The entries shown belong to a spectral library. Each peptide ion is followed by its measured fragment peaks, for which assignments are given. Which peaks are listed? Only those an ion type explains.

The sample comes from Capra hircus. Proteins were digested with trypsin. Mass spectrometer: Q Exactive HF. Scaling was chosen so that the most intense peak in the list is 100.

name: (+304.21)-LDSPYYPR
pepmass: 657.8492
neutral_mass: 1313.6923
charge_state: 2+
mass_to_charge: [112.087,136.076,158.092,175.119,233.129,255.145,261.124,272.172,305.210,330.145,348.155,390.297,418.210,418.293,424.186,435.234,533.319,598.303,602.340,620.350,695.353,717.400,765.368,782.381,852.467,880.456,897.405]
h: [13,34,9,25,10,47,18,32,4,4,10,8,14,22,9,9,28,6,7,14,19,4,5,100,10,12,22]
ion: ["immonium R-NH3","immonium Y","y1-NH3","y1","int. PY-CO","y2-NH3","int. PY","y2","cleaved tag","int. SPY-H2O","int. SPY","a1","y3-NH3","b1","int. PYY","y3","b2","y4","b3-H2O","b3","y5","b4","y6-NH3","y6","a5","b5","y7"]
Conf.: 0.99

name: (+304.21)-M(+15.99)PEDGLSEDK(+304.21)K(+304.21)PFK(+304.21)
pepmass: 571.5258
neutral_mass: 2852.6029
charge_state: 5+
mass_to_charge: [305.208,342.129,348.222,399.150,451.313,452.244,520.682,559.025,564.372,598.382,631.049,687.750,695.435,726.093,801.465]
h: [50,15,4,6,23,100,6,3,5,10,5,8,53,8,3]
ion: ["cleaved tag","int. PED","y3²⁺","int. PEDG","y1","b1","y5³⁺","y6³⁺","y4²⁺","y2","y8³⁺","y10³⁺","y3","y11³⁺","y13³⁺"]
Conf.: 0.99